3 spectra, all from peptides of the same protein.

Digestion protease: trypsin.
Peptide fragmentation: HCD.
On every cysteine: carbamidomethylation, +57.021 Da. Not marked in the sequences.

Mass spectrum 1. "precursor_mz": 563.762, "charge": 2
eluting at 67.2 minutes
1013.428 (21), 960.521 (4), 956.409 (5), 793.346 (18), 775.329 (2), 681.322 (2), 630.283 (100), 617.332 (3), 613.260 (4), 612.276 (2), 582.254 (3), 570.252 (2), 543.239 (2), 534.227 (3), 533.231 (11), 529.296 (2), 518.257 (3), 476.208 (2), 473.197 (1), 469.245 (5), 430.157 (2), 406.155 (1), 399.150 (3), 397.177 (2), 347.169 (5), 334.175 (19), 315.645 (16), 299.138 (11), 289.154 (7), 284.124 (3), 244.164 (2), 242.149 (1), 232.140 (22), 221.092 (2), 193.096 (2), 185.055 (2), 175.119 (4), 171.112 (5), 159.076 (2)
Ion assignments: y1 = 175.119, y2 = 232.140, y3 = 347.169, y4 = 476.208, y5 = 533.231, y6 = 630.283, y6^2 = 315.645, y7 = 793.346, y7^2 = 397.177, y8 = 956.409, y9 = 1013.428, b2 = 171.112, b3 = 334.175, y6-H2O = 612.276, y6-NH3 = 613.260, y7-H2O = 775.329, internal GY-CO = 193.096, internal GY = 221.092, internal PGE = 284.124, internal PGED = 399.150
Peptide call: IGYYPGEDGR (prob. 0.99)

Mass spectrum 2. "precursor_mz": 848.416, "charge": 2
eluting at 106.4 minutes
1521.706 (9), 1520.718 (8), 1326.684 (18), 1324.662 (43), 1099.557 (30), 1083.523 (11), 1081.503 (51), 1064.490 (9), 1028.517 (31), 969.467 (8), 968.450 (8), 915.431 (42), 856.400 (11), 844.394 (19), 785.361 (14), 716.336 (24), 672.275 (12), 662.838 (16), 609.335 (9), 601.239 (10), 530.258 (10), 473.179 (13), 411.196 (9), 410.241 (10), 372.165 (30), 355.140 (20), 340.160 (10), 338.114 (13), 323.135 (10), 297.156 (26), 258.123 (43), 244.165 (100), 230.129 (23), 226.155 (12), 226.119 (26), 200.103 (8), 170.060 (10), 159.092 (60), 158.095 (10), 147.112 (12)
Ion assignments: y1 = 147.112, y2 = 244.165, y5 = 530.258, y6 = 716.336, y7 = 844.394, y8 = 915.431, y9 = 1028.517, y10 = 1099.557, y12 = 1324.662, y12^2 = 662.838, b2 = 258.123, b3 = 372.165, y2-H2O = 226.155, b3-NH3 = 355.140, a2 = 230.129, internal QA = 200.103, internal PQ = 226.119, internal PQA = 297.156, internal NPQ = 340.160, internal PQAL = 410.241, internal ANPQ = 411.196, internal WNGD = 473.179, internal PQALAQ = 609.335, imm. W = 159.092
Peptide call: WANPQALAQWNGDPK (prob. 0.99)

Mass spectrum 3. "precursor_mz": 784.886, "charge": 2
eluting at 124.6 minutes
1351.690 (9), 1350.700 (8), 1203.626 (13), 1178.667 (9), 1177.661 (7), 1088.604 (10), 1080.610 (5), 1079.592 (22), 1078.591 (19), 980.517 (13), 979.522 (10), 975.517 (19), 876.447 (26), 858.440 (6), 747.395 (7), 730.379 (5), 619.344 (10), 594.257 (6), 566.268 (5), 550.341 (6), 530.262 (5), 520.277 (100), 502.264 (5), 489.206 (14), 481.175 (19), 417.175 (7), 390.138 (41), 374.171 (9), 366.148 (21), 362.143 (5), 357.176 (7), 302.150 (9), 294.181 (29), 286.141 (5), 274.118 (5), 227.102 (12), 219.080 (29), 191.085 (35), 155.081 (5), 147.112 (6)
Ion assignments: y1 = 147.112, y2 = 294.181, y4 = 520.277, y5 = 619.344, y6 = 747.395, y7 = 876.447, y8 = 975.517, y9 = 1088.604, y10 = 1203.626, y11 = 1350.700, b2 = 219.080, b3 = 366.148, b4 = 481.175, b5 = 594.257, y4-H2O = 502.264, y6-NH3 = 730.379, y7-H2O = 858.440, b2-CH4SO = 155.081, b3-CH4SO = 302.150, b4-CH4SO = 417.175, b5-CH4SO = 530.262, a2 = 191.085, a5 = 566.268, internal PE = 227.102, internal VEQ = 357.176, internal PEF = 374.171
Peptide call: M(ox)AFDLVEQVPEFK (prob. 0.99)

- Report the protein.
  AMP-ligase (B9G79_03625, A0A1Z3N5G0, Bdellovibrio bacteriovorus).

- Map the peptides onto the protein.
  IGYYPGEDGR (238-247), WANPQALAQWNGDPK (269-283), MAFDLVEQVPEFK (371-383).

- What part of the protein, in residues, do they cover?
  Out of 804 residues, 38; that is 5%.